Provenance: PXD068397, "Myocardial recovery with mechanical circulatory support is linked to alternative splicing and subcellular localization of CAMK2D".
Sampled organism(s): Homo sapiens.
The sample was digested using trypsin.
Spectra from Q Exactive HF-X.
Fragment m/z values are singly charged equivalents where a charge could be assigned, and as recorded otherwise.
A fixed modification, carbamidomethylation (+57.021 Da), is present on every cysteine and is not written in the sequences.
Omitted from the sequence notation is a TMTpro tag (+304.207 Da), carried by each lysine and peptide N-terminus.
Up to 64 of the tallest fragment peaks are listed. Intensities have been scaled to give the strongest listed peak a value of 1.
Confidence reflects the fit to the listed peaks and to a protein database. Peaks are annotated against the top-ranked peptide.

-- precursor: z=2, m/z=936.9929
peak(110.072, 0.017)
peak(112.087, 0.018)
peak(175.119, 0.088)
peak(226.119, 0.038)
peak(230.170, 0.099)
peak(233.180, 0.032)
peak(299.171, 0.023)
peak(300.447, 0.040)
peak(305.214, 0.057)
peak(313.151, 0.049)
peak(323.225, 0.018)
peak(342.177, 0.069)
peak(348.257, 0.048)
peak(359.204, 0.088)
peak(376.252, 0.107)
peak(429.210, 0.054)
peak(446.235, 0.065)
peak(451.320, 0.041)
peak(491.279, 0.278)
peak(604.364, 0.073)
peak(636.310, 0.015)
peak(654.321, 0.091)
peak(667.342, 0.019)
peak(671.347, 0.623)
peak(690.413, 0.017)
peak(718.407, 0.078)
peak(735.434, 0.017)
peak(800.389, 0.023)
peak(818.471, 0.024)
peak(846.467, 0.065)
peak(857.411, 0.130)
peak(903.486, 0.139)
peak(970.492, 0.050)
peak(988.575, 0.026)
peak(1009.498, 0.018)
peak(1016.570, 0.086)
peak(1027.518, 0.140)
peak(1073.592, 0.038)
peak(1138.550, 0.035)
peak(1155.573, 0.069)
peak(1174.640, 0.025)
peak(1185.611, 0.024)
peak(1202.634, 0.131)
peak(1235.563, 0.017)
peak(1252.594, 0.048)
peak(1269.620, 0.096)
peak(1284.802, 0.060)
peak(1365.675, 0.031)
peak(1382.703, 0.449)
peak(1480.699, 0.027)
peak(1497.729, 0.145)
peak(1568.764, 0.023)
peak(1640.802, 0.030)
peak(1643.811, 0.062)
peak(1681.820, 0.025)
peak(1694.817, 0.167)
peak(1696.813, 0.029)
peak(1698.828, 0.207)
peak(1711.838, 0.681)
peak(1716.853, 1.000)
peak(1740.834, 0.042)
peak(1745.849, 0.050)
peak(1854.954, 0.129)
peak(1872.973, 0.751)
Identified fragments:
112.087 imm(R-NH3)
175.119 y_1+
226.119 int. PQ
299.171 int. QGI
305.214 cleaved tag
313.151 int. PQS
342.177 y_3-NH3+
348.257 a_1+
359.204 y_3+
376.252 b_1+
429.210 y_8++
446.235 y_4+
491.279 b_2+
604.364 b_3+
654.321 y_6-NH3+
671.347 y_6+
690.413 a_4+
718.407 b_4+
800.389 y_7+
818.471 a_5+
846.467 b_5+
857.411 y_8+
903.486 b_6+
970.492 y_9+
988.575 a_7+
1009.498 y_10-H2O+
1016.570 b_7+
1027.518 y_10+
1073.592 b_8+
1138.550 y_11-NH3+
1155.573 y_11+
1174.640 a_9+
1185.611 b_9-NH3+
1202.634 b_9+
1252.594 y_12-NH3+
1269.620 y_12+
1365.675 y_13-NH3+
1382.703 y_13+
1480.699 y_14-NH3+
1497.729 y_14+
1872.973 precursor+
Putative peptide: ADLNQGIGEPQSPSR, 99%
Elemental formula: C72[13C]7H130N22[15N]2O28
Theoretical neutral mass: 1871.9662 Da
Order not fixed by the main ion series: P10-Q11, P13-S14